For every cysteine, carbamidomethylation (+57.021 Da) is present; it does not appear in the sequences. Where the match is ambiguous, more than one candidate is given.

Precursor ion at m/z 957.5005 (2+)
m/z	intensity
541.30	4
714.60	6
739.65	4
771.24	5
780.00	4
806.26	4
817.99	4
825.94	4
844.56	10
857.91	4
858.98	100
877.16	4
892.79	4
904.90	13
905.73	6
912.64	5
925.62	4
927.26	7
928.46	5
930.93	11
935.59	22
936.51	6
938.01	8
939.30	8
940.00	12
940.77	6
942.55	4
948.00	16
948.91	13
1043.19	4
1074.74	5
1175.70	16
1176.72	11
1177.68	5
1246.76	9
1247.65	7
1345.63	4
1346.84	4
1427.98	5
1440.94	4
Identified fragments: none made
Top candidate: no peptide assigned

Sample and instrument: Species: Mus musculus. Sample conditions: strain: 4T1; material: extracellular vesicles; treatment: paclitaxel; time: 72 h; medium: EV-depleted medium with 5% FBS. Recorded on LTQ Orbitrap Elite. Fragments were measured at unit resolution, so match them within 0.5 m/z.